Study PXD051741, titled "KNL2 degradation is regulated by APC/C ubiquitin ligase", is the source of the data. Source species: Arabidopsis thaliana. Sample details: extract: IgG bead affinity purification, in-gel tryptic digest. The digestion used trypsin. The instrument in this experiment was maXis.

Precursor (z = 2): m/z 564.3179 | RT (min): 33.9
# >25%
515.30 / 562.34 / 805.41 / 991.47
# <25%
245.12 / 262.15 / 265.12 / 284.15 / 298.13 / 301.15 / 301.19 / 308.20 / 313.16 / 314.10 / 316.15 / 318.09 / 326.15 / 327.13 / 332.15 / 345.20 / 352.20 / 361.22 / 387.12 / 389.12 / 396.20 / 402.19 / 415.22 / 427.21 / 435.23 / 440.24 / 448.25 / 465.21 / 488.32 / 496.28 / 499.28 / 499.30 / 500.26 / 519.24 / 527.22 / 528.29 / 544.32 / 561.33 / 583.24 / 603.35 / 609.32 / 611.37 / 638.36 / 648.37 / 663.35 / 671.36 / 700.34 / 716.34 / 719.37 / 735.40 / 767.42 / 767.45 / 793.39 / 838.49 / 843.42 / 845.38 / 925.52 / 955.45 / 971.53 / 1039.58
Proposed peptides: {"ANSARLPGVSR": "75%", "anything else": "25%"}
Measured neutral mass: 1126.621 Da
Fragment annotation:
m/z 262.15: y2
m/z 361.22: y3
m/z 515.30: y5
m/z 500.26: b5
m/z 767.42: b8
m/z 767.45: y7-NH3
m/z 838.49: y8-NH3
m/z 925.52: y9-NH3
m/z 1039.58: y10-NH3
m/z 326.15: b4-H2O
m/z 327.13: b4-NH3
m/z 245.12: a3